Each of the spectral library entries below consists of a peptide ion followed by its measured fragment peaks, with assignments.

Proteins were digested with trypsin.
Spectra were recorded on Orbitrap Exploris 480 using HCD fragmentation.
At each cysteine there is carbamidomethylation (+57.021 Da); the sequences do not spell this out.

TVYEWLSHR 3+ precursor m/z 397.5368
[110.07,3%][Imm-H]  [110.10,1%]  [119.05,2%]
[120.08,1%]  [128.11,8%]  [129.10,6%]
[130.06,5%]  [132.08,2%]  [136.08,64%][Imm-Y]
[155.12,4%]  [156.08,1%]  [157.06,2%]
[158.09,2%][y1-NH3]  [159.09,27%][Imm-W]  [170.06,2%]
[173.12,2%]  [173.13,100%][a2]  [175.12,18%][y1]
[183.11,1%][b2-H2O]  [187.09,1%]  [200.11,1%][y3(2+)]
[201.12,12%][b2]  [202.09,4%]  [225.10,4%][int. SH]
[235.14,5%][int. VY-CO]  [252.15,1%]  [255.15,1%]
[256.65,1%][y4(2+)]  [263.14,2%][int. VY]  [265.12,29%][int. YE-CO]
[270.12,2%]  [272.18,4%]  [288.14,2%][int. EW-CO]
[293.11,15%][int. YE]  [295.15,2%][y2-NH3]  [298.12,2%][int. EW-H2O]
[312.18,6%][y2]  [316.13,2%][int. EW]  [341.18,11%][y5-NH3(2+)]
[349.69,4%][y5(2+)]  [381.20,2%][y3-H2O]  [382.18,4%][y3-NH3]
[399.21,39%][y3]  [405.21,6%][y6-H2O(2+)]  [414.21,1%][y6(2+)]
[477.73,1%]  [479.19,3%][int. YEW]  [493.23,1%][b4]
[494.28,2%][y4-H2O]  [495.27,2%][y4-NH3]  [495.74,2%][y7(2+)]
[496.24,1%]  [512.29,33%][y4]  [680.36,1%][y5-H2O]
[681.35,4%][y5-NH3]  [698.37,53%][y5]  [809.40,4%][y6-H2O]
[827.41,21%][y6]  [990.48,2%][y7]
P(correct): 99%